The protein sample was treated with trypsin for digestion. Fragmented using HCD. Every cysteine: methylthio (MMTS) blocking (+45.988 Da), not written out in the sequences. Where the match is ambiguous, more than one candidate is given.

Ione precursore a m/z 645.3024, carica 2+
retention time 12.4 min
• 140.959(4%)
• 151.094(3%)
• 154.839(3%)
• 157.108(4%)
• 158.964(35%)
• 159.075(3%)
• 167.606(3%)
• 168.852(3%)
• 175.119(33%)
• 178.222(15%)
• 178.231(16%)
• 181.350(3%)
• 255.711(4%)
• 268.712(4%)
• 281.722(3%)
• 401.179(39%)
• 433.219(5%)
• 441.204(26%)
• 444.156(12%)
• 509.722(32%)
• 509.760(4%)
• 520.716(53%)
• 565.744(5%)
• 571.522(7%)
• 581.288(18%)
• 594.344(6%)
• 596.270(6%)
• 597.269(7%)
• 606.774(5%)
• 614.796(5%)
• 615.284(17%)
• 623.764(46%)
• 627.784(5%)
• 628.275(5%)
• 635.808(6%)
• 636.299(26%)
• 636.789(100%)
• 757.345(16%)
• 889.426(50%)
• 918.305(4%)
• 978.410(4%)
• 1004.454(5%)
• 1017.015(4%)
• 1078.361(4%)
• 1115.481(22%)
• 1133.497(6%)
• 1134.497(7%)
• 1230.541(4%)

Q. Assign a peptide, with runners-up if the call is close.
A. REDYAAGQSHR 0.99

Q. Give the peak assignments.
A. y(1)-H2O = 157.11; y(1) = 175.12; b(3) = 401.18; p-H2O 2+ = 636.30; p-NH3 2+ = 636.79; y(8) = 889.43; y(9) = 1004.45; b(10) = 1115.48; y(10) = 1133.50; y(10) M+1 = 1134.50

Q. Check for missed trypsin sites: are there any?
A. The enzyme failed to cut after R1, giving a count of 1.

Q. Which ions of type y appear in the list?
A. y1, y8, y9 and y10.

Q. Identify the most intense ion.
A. The ion p-NH3 2+ accounts for m/z 636.789: the whole peptide after loss of ammonia.